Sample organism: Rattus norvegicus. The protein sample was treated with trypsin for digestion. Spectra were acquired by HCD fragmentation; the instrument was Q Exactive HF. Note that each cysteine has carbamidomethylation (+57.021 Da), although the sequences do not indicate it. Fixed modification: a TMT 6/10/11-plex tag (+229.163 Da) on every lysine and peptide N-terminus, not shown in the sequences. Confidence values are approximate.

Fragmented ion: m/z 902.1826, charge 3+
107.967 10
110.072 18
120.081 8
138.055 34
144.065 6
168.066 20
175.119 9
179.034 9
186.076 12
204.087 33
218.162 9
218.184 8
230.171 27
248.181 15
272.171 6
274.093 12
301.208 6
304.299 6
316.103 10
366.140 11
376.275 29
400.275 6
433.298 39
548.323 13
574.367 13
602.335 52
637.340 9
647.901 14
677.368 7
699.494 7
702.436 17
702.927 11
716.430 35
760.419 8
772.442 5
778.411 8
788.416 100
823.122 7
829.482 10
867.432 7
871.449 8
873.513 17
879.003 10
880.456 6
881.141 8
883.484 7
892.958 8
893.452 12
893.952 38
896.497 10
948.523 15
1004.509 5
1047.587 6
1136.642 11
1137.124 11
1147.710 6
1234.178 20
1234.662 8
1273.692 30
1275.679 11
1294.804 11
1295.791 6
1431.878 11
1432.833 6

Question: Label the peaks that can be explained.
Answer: y1 = 376.275 | y2 = 433.298 | y3 = 548.323 | y4 = 677.368 | y5 = 778.411 | y7 = 948.523 | y8 = 1047.587 | y10 = 1273.692 | y10++ = 637.340 | y14++ = 892.958 | b6 = 1147.710 | b6++ = 574.367 | b7 = 1294.804 | b7++ = 647.901 | b8 = 1431.878 | b8++ = 716.430 | b10++ = 829.482 | b11++ = 879.003 | b16++ = 1136.642 | precursor-NH3+++ = 896.497 | H immonium = 110.072 | F immonium = 120.081 | whole tag = 230.171 | y14++ isotope = 893.452

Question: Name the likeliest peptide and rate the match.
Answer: KLYGVQFHPEVGLTEN(deam)GK (confidence 0.99)